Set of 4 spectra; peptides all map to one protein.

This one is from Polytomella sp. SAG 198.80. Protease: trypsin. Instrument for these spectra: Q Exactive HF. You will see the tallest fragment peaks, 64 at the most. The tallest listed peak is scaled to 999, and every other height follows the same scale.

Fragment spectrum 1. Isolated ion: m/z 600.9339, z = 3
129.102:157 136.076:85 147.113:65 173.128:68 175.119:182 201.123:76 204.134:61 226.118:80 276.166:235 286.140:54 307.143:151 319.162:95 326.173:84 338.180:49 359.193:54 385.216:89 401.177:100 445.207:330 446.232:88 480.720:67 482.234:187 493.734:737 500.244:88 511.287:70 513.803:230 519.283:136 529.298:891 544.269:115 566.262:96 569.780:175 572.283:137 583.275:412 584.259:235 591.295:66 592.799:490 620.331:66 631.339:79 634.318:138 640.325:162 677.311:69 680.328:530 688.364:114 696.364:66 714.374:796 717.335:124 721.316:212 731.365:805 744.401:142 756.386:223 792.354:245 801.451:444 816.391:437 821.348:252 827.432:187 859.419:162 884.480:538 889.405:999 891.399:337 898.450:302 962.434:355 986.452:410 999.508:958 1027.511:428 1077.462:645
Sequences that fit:
#1 QTMSYLDAC[+57.0215]PDKDTR | 99%
Explained peaks:
y1: 175.119
y2: 276.166
y4: 519.283
y5: 634.318
y6: 731.365
y7: 891.399
y8: 962.434
y9: 1077.462
y11++: 677.311
b7-H2O: 821.348
immonium Y: 136.076

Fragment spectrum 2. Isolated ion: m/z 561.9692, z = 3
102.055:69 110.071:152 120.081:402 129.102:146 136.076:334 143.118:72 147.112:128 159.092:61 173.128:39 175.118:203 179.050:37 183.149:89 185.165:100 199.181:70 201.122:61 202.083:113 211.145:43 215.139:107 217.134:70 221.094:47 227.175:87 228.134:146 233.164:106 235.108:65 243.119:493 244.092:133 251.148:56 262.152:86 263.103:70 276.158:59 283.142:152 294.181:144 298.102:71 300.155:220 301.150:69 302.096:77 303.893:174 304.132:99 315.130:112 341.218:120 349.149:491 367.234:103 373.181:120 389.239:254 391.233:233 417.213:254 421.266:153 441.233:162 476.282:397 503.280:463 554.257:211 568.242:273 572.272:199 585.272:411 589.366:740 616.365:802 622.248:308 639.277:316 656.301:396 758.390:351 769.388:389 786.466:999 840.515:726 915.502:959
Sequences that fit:
#1 AGNVNEALEGLLNLEK | 98%
Explained peaks:
y1: 147.112
y2: 276.158
y3: 389.239
y4: 503.280
y5: 616.365
y7: 786.466
y8: 915.502
b6: 585.272
b7: 656.301
b8: 769.388
y1-H2O: 129.102
b6-NH3: 568.242
b7-NH3: 639.277
internal-LEG: 300.155
internal-NEA: 315.130
internal-LLN: 341.218
immonium E: 102.055

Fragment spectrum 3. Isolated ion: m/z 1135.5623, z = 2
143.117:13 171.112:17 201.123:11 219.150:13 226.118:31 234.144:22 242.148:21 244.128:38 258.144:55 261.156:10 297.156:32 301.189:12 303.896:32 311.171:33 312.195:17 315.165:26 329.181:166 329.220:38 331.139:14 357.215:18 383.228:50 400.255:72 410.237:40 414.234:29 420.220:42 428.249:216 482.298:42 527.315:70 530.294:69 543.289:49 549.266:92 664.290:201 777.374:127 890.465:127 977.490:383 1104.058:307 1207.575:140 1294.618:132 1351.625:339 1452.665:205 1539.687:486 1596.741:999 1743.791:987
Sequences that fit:
#1 VSGIAVFGSTGSTESLLDEWSK | 99%
Explained peaks:
y2: 234.144
y3: 420.220
y4: 549.266
y5: 664.290
y6: 777.374
y7: 890.465
y8: 977.490
y10: 1207.575
y11: 1294.618
y12: 1351.625
y13: 1452.665
y14: 1539.687
y15: 1596.741
y16: 1743.791
b3: 244.128
b4: 357.215
b5: 428.249
b6: 527.315
b3-H2O: 226.118
b5-H2O: 410.237
a4: 329.220
a5: 400.255
internal-GI-CO: 143.117
internal-GI: 171.112
internal-SL: 201.123
internal-GIA: 242.148
internal-SGI: 258.144
internal-SGIA: 329.181

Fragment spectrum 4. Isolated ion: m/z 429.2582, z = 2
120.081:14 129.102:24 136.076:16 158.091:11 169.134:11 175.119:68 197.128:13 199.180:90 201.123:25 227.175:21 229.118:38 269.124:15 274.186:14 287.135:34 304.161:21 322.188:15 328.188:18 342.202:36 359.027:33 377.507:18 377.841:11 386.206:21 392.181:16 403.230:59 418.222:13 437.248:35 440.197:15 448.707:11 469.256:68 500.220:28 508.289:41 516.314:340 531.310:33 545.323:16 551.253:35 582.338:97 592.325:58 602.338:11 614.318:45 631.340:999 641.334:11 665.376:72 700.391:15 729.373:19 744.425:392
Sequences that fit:
#1 LLDLVER | 99%
Explained peaks:
y1: 175.119
y2: 304.161
y3: 403.230
y4: 516.314
y5: 631.340
y6: 744.425
b2: 227.175
b3: 342.202
y1-NH3: 158.091
y2-NH3: 287.135
y3-NH3: 386.206
y5-NH3: 614.318
a2: 199.180
internal-LD-CO: 201.123
internal-LD: 229.118
internal-DLV: 328.188

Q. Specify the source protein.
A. PCI domain-containing protein (PPAR00522_LOCUS5619, A0A7S0UQS6, Polytomella parva).

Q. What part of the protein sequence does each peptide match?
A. AGNVNEALEGLLNLEK (46-61), QTMSYLDACPDKDTR (116-130), VSGIAVFGSTGSTESLLDEWSK (459-480), LLDLVER (485-491).

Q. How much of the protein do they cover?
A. Of 509 residues, they cover 60 (12%).